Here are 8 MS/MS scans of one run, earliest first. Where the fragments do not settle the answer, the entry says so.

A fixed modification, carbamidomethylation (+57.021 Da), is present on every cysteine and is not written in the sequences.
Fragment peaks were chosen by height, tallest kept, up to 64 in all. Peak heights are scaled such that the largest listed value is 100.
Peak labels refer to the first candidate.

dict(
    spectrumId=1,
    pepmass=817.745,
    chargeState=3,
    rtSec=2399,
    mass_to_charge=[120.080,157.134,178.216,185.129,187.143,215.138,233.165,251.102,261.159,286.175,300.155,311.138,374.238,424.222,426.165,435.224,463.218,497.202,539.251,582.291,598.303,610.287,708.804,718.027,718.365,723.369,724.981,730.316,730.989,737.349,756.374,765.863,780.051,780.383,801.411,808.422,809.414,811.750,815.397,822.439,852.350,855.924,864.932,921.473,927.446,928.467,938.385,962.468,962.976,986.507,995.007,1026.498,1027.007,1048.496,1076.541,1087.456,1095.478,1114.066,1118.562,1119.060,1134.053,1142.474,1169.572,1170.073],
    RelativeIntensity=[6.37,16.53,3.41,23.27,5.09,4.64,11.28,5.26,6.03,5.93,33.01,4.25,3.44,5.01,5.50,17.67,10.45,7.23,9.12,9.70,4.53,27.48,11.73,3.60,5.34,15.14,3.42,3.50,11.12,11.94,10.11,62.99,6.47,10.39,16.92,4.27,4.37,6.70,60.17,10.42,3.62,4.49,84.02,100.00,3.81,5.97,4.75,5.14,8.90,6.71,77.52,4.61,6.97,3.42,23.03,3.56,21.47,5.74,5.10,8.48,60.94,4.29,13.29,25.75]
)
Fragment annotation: y4+ at 374.24, y9+ at 801.41, y12++ at 598.30, y14++ at 737.35, y15++ at 765.86, y16++ at 815.40, y17++ at 864.93, y18++ at 921.47, y19++ at 995.01, y20++ at 1076.54, y20+++ at 718.03, y21++ at 1134.05, y21+++ at 756.37, y22++ at 1169.57, y22+++ at 780.05, b2+ at 185.13, b3+ at 300.16, b4+ at 463.22, b5+ at 610.29, b6+ at 723.37, b7+ at 822.44, y17-H2O++ at 855.92, a2+ at 157.13, a4+ at 435.22, a5+ at 582.29, internal FI-CO at 233.17, internal FI at 261.16, internal YF at 311.14, internal YFI at 424.22, internal DYF at 426.17, internal ADYF at 497.20, internal DYFI at 539.25, imm F at 120.08, y20+++ 13C at 718.37, y22+++ 13C at 780.38, y22++ 13C at 1170.07
Candidate peptides:
- LADYFIVVGYDHEKPGSGEGLGK (0.99)
Molecular formula: C112H167N27O35

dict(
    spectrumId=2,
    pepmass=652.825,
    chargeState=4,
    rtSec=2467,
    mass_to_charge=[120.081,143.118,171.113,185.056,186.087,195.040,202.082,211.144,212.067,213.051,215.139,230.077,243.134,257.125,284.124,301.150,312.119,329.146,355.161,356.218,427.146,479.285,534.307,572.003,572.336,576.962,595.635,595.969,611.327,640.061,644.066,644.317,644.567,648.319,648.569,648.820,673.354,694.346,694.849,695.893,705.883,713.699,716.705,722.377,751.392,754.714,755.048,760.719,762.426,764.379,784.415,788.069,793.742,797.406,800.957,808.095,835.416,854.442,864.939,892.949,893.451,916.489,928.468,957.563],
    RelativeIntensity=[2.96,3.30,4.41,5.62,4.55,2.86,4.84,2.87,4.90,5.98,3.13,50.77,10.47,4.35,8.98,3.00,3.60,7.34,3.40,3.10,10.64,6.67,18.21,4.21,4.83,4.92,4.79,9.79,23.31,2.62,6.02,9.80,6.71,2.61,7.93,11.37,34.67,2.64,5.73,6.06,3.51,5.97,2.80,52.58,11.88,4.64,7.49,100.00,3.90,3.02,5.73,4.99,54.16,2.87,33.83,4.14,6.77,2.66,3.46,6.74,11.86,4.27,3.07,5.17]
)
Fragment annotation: y9+ at 957.56, y9++ at 479.29, y13++ at 705.88, y14++ at 762.43, y17++ at 916.49, y17+++ at 611.33, y18+++ at 673.35, y19+++ at 722.38, y20+++ at 760.72, y21+++ at 793.74, b2+ at 230.08, b3+ at 329.15, b2-H2O+ at 212.07, b2-NH3+ at 213.05, b3-NH3+ at 312.12, b4-NH3+ at 427.15, a2+ at 202.08, a3+ at 301.15, prec-H2O++++ at 648.32, prec-NH3++++ at 648.57, internal LG-CO at 143.12, internal LG at 171.11, internal LT at 215.14, imm F at 120.08, prec-NH3++++ 13C at 648.82
Candidate peptides:
- DNVDFWGNHLTQSHPEVLGTTIK (0.90)
Molecular formula: C116H174N32O37

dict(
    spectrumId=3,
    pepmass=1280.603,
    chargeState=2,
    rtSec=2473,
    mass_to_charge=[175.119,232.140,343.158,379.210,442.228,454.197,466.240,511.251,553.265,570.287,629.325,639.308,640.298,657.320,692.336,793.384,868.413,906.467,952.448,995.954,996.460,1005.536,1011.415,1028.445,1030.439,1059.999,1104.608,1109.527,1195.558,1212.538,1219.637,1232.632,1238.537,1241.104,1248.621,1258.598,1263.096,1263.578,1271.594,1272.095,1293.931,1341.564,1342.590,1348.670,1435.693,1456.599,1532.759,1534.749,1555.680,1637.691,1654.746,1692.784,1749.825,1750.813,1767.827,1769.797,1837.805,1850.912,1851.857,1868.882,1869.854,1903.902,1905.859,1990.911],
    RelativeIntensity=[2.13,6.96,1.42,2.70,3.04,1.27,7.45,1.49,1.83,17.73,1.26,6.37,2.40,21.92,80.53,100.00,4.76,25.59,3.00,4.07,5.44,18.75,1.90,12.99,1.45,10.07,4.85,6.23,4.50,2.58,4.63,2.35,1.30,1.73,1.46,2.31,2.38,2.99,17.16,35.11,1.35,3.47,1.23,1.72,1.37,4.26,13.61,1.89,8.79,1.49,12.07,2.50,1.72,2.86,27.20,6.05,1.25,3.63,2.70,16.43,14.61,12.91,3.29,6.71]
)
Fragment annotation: y1+ at 175.12, y2+ at 232.14, y3+ at 379.21, y4+ at 466.24, y6+ at 692.34, y7+ at 793.38, y8+ at 906.47, y9+ at 1005.54, y10+ at 1104.61, y11+ at 1219.64, y12+ at 1348.67, y13+ at 1435.69, y14+ at 1532.76, y15+ at 1692.78, y17+ at 1903.90, y17++ at 952.45, y18+ at 1990.91, y18++ at 995.95, y19++ at 1060.00, y20++ at 1109.53, y22++ at 1195.56, b4+ at 343.16, b5+ at 442.23, b6+ at 570.29, b7+ at 657.32, b9+ at 868.41, b10+ at 1028.45, b12+ at 1212.54, b13+ at 1341.56, b14+ at 1456.60, b15+ at 1555.68, b16+ at 1654.75, b17+ at 1767.83, b18+ at 1868.88, b6-NH3+ at 553.27, b7-H2O+ at 639.31, b7-NH3+ at 640.30, b10-NH3+ at 1011.42, b16-NH3+ at 1637.69, b17-H2O+ at 1749.83, b17-NH3+ at 1750.81, b18-NH3+ at 1851.86, a7+ at 629.33, prec-H2O++ at 1271.59, prec-NH3++ at 1272.10, y18++ 13C at 996.46
Candidate peptides:
- LGGDVQSPNCPSEDVVITPESFGR (0.99)
Molecular formula: C108H170N30O40S

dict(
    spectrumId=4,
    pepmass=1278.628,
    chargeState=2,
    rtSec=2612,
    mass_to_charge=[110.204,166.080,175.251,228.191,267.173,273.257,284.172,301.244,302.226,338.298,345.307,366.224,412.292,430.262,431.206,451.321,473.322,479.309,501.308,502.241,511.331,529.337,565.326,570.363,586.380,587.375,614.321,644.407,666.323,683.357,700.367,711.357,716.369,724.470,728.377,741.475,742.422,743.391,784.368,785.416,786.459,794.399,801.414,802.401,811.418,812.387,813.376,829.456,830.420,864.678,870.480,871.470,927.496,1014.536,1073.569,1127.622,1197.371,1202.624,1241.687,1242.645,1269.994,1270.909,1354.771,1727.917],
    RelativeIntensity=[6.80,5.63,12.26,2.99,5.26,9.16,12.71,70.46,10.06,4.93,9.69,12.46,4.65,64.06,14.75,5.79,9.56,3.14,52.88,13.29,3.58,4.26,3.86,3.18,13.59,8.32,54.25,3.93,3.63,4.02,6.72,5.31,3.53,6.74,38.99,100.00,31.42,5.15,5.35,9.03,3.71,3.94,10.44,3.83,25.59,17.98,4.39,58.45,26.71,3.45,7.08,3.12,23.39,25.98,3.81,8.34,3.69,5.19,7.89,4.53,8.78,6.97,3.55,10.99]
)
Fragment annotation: no ion series assigned
Candidate peptides:
- YHEALNTPFELNLSGEPGNQGLR (0.60)
- another sequence or form (0.40)

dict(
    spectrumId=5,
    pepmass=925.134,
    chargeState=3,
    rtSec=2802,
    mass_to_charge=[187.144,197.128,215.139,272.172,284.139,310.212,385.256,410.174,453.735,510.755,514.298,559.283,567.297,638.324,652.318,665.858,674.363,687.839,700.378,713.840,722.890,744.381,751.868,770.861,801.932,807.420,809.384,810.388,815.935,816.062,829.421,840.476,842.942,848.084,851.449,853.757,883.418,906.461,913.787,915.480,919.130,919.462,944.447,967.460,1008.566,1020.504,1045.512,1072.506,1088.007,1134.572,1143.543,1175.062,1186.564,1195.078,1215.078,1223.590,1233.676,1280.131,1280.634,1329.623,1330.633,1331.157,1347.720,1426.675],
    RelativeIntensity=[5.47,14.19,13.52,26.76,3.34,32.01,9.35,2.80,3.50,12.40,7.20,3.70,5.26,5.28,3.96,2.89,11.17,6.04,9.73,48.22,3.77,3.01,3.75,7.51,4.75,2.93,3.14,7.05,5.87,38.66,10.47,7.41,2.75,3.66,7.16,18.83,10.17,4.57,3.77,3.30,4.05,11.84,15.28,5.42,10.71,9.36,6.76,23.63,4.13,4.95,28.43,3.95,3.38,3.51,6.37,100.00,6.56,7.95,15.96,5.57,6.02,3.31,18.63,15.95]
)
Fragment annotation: y2+ at 272.17, y3+ at 385.26, y4+ at 514.30, y5+ at 700.38, y6+ at 829.42, y7+ at 944.45, y8+ at 1072.51, y9+ at 1143.54, y10+ at 1329.62, y11+ at 1426.68, y11++ at 713.84, y12++ at 770.86, y14++ at 883.42, y16++ at 967.46, y17++ at 1045.51, y19++ at 1175.06, y20++ at 1223.59, y20+++ at 816.06, y21++ at 1280.13, y21+++ at 853.76, b2+ at 215.14, b7+ at 840.48, b9+ at 1008.57, b11+ at 1233.68, b12+ at 1347.72, b12++ at 674.36, b13++ at 722.89, b14++ at 815.94, b15++ at 851.45, b16++ at 915.48, b20++ at 1195.08, y20-NH3++ at 1215.08, b2-H2O+ at 197.13, b3-H2O+ at 310.21, b5-H2O+ at 567.30, b14-NH3++ at 807.42, b15-NH3++ at 842.94, b20-NH3++ at 1186.56, a2+ at 187.14, prec-H2O+++ at 919.13, prec-NH3+++ at 919.46, internal PW at 284.14, y21++ 13C at 1280.63, y10+ 13C at 1330.63
Candidate peptides:
- LTLPCVRPAPQNPWAQDEWEIPR (0.99)
Molecular formula: C125H189N35O35S

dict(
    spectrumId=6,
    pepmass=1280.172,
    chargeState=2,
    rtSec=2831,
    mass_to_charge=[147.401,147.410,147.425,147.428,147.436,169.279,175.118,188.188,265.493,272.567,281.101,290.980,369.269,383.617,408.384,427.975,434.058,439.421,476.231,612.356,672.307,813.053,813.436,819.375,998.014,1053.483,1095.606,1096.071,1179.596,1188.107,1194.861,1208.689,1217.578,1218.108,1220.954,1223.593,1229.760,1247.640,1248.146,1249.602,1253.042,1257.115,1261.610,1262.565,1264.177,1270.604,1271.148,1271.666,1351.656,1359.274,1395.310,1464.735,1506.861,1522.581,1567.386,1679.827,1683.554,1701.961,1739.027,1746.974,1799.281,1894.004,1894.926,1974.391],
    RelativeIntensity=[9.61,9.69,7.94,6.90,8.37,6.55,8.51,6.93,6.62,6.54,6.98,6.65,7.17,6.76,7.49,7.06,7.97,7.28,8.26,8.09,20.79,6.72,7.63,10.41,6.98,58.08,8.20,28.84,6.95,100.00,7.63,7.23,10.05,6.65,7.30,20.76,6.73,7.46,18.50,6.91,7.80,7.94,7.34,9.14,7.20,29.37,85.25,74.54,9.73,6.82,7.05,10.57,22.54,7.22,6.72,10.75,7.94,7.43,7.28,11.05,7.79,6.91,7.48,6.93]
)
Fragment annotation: y1+ at 175.12, y6+ at 672.31, y7+ at 819.38, y9+ at 1053.48, y11+ at 1223.59, y12+ at 1351.66, y13+ at 1464.74, y15+ at 1679.83, y18++ at 998.01, y20++ at 1096.07, y22++ at 1188.11, b11+ at 1095.61, b12+ at 1208.69, b15+ at 1506.86, y22-NH3++ at 1179.60, prec-NH3++ at 1271.67
Candidate peptides:
- ALPSPVTTLSQLQGLPHFGEHSSR (0.90)
Molecular formula: C113H179N33O35

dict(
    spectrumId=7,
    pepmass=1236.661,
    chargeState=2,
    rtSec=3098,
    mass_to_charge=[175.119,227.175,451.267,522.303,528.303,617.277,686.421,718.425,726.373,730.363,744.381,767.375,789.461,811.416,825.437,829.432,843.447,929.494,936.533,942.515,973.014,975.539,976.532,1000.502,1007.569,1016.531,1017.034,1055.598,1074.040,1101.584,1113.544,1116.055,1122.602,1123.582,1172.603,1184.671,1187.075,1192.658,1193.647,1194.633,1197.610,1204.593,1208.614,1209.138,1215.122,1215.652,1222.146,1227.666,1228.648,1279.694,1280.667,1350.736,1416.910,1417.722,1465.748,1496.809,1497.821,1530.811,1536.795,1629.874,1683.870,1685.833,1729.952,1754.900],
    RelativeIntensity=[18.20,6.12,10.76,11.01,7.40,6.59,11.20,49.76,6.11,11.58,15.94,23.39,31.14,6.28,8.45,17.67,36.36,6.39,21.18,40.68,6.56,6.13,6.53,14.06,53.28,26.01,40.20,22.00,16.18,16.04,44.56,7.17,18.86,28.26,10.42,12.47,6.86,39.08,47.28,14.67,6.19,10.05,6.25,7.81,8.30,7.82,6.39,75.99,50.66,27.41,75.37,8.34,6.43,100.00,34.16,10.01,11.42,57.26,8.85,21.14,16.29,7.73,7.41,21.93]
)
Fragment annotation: y1+ at 175.12, y3+ at 451.27, y4+ at 522.30, y6+ at 718.43, y7+ at 789.46, y8+ at 936.53, y9+ at 1007.57, y10+ at 1122.60, y11+ at 1193.65, y12+ at 1280.67, y13+ at 1417.72, y14+ at 1530.81, y15+ at 1629.87, y17++ at 929.49, y18++ at 973.01, y19++ at 1016.53, y20++ at 1074.04, y21++ at 1123.58, b2+ at 227.18, b5+ at 528.30, b7+ at 744.38, b8+ at 843.45, b9+ at 942.52, b10+ at 1055.60, b11+ at 1192.66, b12+ at 1279.69, b13+ at 1350.74, b14+ at 1465.75, b15+ at 1536.80, b16+ at 1683.87, b17+ at 1754.90, b7-H2O+ at 726.37, b8-H2O+ at 825.44, prec-H2O++ at 1227.67, y19++ 13C at 1017.03
Candidate peptides:
- IIVDSSEVVIHSADAFAPVAYLR (0.99)
Molecular formula: C113H178N28O34

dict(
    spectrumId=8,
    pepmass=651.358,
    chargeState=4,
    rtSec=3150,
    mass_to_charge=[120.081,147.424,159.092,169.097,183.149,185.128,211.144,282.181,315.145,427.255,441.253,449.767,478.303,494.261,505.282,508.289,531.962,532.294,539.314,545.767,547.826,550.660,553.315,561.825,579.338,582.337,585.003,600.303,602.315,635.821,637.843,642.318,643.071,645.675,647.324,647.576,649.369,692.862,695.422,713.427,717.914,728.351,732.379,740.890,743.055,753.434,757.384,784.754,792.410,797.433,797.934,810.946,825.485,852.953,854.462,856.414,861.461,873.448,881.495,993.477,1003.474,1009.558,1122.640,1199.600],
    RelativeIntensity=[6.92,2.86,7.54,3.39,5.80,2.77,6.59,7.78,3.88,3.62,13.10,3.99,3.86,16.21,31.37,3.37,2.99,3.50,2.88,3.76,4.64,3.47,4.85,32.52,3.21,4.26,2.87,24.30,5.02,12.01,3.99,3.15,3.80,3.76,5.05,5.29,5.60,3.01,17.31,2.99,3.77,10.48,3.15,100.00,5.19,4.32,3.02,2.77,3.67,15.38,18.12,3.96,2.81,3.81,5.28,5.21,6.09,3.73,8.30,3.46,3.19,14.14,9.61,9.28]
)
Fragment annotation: y6+ at 728.35, y7+ at 856.41, y8+ at 1003.47, y10+ at 1199.60, y10++ at 600.30, y11++ at 635.82, y13++ at 740.89, y13+++ at 494.26, y14++ at 797.43, y14+++ at 531.96, y15++ at 861.46, b6+ at 582.34, b7+ at 695.42, b8+ at 881.50, b8++ at 441.25, b9+ at 1009.56, b9++ at 505.28, b10+ at 1122.64, b10++ at 561.83, y13-NH3++ at 732.38, y15-NH3++ at 852.95, b10-NH3++ at 553.32, internal AP at 169.10, internal LP-CO at 183.15, internal LA at 185.13, internal LP at 211.14, internal PLA at 282.18, internal WQ at 315.15, internal PLAPV at 478.30, imm F at 120.08, imm W at 159.09, y14+++ 13C at 532.29, y14++ 13C at 797.93
Candidate peptides:
- ASRPGLLWQLPLAPVFQPTSHMR (0.90)
Molecular formula: C120H188N34O29S

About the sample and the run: Sample conditions: run type: standard. Fragmentation used: HCD. The peptides are synthetic standards.